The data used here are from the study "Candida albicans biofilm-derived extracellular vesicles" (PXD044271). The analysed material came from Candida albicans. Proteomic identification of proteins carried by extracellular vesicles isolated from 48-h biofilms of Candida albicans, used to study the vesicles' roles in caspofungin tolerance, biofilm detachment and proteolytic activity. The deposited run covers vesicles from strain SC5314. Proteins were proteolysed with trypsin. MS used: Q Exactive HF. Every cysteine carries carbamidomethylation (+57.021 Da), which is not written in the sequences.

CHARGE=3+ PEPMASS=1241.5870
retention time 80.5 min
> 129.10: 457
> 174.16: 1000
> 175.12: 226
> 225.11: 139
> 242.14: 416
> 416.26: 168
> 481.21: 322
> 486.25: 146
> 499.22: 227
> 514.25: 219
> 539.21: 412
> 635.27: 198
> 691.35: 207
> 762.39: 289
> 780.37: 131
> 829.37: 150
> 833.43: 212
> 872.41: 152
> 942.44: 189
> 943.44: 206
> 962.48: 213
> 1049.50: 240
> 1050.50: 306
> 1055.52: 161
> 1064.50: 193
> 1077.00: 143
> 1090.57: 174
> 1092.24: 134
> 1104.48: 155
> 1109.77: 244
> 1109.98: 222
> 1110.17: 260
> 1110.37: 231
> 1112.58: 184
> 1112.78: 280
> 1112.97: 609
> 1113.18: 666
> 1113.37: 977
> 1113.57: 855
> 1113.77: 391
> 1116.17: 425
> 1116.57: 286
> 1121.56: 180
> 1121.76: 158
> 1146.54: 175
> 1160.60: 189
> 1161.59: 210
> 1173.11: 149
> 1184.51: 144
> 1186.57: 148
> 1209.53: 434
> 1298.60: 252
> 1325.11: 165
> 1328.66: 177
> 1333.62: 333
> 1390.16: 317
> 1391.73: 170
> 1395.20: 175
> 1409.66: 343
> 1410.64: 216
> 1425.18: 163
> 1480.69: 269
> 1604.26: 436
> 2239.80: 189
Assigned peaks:
- y1+ +R, 175.12
- y3+ +QI, 416.26
- y5+ +M[Oxidation]Q, 691.35
- y6+ +A, 762.39
- y7+ +A, 833.43
- y8+ +E, 962.48
- y9+ +S, 1049.50
- y10+ +C, 1209.53
- y12+ +SL, 1409.66
- y13+ +A, 1480.69
- y27++, 1425.18
- b5+, 514.25
- b9+, 942.44
- b10+ +I, 1055.52
- a5+, 486.25
- b9+ isotope, 943.44
- y9+ isotope, 1050.50
First choice: LADDVDLEAIASETHGFVGADIASLCSEAAM[Oxidation]QQIR picked at isotope +3, probability 90%
Chemical formula: C156H251N43O58S2
Theoretical neutral mass: 3718.7455 Da
Bond coverage: 14 of 34
From protein: AAA family ATPase (CDC48, Q59WG3)
Residues: 401-435
Protein's organism: Candida albicans